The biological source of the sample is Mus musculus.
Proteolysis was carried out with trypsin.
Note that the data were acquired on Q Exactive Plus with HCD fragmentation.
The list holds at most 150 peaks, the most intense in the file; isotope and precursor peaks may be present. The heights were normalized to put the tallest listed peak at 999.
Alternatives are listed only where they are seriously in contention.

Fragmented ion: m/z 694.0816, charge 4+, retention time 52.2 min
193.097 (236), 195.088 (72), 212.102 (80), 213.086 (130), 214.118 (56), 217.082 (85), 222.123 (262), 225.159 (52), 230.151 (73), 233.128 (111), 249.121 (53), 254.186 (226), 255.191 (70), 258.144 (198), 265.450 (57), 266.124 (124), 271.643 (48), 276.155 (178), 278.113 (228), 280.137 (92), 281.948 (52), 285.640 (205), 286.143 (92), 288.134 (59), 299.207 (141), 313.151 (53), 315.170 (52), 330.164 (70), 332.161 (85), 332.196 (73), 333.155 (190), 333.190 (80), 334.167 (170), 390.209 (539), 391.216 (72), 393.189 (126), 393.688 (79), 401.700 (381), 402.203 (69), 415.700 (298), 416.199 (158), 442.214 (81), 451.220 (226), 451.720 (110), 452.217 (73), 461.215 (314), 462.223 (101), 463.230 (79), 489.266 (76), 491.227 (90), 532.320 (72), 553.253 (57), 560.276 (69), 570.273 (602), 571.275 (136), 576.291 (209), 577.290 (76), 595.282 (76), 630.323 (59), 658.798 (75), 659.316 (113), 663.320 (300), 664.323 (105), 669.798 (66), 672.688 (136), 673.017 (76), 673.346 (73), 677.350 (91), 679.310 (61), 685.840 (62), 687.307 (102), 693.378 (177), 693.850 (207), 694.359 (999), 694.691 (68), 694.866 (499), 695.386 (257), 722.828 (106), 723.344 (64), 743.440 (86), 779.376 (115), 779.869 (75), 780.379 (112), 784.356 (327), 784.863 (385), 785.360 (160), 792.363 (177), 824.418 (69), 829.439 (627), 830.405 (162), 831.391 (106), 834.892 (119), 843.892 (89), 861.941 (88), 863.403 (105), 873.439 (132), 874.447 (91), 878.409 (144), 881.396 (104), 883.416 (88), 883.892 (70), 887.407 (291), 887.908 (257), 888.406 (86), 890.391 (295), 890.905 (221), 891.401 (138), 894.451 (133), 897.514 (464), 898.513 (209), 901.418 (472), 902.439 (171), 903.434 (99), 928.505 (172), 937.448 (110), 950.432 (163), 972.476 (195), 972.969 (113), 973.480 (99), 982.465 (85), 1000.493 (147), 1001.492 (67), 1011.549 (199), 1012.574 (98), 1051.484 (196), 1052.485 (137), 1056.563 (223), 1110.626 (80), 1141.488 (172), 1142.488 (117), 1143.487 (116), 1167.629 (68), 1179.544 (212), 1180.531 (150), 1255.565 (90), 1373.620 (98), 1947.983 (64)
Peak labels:
m/z 333.190: y3
m/z 390.209: y4
m/z 576.291: y5
m/z 663.320: y6
m/z 332.161: y6++
m/z 792.363: y7
m/z 863.403: y8
m/z 950.432: y9
m/z 1051.484: y10
m/z 1179.544: y11
m/z 658.798: y12++
m/z 1373.620: y13
m/z 687.307: y13++
m/z 722.828: y14++
m/z 779.376: y15++
m/z 843.892: y16++
m/z 887.407: y17++
m/z 972.476: y19++
m/z 442.214: b3
m/z 570.273: b4
m/z 285.640: b4++
m/z 334.167: b5++
m/z 830.405: b6
m/z 415.700: b6++
m/z 901.418: b7
m/z 451.220: b7++
m/z 1000.493: b8
m/z 280.137: y5-NH3++
m/z 834.892: y16-H2O++
m/z 878.409: y17-H2O++
m/z 553.253: b4-NH3
m/z 883.416: b7-H2O
m/z 982.465: b18-H2O++
m/z 258.144: int AVS
m/z 266.124: int AGH
m/z 330.164: int SEL
m/z 286.143: b4++ 13C
m/z 391.216: y4 13C
m/z 416.199: b6++ 13C
m/z 451.720: b7++ 13C
m/z 452.217: b7++ 13C2
m/z 571.275: b4 13C
m/z 577.290: y5 13C
m/z 664.323: y6 13C
m/z 887.908: y17++ 13C
m/z 888.406: y17++ 13C2
m/z 972.969: y19++ 13C
m/z 1001.492: b8 13C
m/z 1052.485: y10 13C
Peptide candidates:
- [+57.0215]-NNRQPYAVSELAGHQTSAESWGTGR [likely]